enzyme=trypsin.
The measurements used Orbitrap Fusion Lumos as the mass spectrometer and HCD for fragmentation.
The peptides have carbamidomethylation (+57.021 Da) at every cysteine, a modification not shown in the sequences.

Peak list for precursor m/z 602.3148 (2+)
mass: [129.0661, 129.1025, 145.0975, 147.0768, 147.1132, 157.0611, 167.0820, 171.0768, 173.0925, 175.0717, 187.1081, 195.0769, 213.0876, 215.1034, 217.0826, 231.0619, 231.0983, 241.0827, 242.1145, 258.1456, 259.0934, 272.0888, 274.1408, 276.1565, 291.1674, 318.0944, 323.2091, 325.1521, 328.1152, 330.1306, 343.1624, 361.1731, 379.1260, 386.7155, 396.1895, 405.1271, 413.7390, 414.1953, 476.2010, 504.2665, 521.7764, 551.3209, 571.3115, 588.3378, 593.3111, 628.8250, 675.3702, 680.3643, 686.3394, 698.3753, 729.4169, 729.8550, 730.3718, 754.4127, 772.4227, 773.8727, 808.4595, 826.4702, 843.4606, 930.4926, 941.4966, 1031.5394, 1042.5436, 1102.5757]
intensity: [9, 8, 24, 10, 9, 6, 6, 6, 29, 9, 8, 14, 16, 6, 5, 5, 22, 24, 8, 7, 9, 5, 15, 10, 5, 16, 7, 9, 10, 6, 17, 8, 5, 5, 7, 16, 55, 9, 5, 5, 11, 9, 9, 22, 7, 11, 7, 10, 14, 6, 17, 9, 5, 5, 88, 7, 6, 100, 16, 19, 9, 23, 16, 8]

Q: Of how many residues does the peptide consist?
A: It has 11 residues.

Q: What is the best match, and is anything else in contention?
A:
1. TATDINEAQLK	0.99

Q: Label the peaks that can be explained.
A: 173.0925 [b(2)]; 145.0975 [a(2)]; 1031.5394 [y(9)]; 588.3378 [y(5)]; 930.4926 [y(8)]; 274.1408 [b(3)]; 571.3115 [y(5)-NH3]; 147.1132 [y(1)]; 1102.5757 [y(10)]; 129.1025 [y(1)-H2O]; 593.3111 [precursor-H2O^2]

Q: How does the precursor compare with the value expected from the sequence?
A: By calculation the m/z is 602.3144, which means an error of +0.6 ppm.